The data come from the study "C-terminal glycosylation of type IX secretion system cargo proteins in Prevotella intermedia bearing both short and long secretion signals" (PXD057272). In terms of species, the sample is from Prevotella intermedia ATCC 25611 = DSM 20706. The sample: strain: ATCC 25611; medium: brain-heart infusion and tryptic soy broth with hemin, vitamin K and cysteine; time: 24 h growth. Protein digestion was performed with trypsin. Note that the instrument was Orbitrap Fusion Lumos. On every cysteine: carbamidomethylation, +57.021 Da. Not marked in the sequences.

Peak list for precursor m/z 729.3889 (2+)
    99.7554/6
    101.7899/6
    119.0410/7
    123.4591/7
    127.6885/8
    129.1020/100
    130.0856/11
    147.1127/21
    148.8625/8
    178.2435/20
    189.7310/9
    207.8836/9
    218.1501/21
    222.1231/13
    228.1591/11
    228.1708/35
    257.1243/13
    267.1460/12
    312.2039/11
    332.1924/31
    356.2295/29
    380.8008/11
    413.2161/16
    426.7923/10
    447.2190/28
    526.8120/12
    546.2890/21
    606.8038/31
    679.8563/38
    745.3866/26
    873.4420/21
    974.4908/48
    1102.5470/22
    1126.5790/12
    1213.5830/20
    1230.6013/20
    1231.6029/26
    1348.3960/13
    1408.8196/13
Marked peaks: y1 = 147.1127; y2 = 218.1501; y3 = 332.1924; y4 = 447.2190; y5 = 546.2890; y7 = 745.3866; y8 = 873.4420; y9 = 974.4908; y10 = 1102.5470; y11 = 1230.6013; y12++ = 679.8563; b2 = 228.1708; b3 = 356.2295; b10 = 1126.5790; y1-H2O = 129.1020; y1-NH3 = 130.0856; y11-NH3 = 1213.5830; y11-H2O++ = 606.8038; QQ internal = 257.1243; y11 isotope = 1231.6029
Candidates:
  VKQQTQAQVDNAK: secure, 99%
Calculated monoisotopic mass: 1456.7634 Da | Error: -0.1 ppm | Matched intensity: 74% | Neutral mass: 1456.763 Da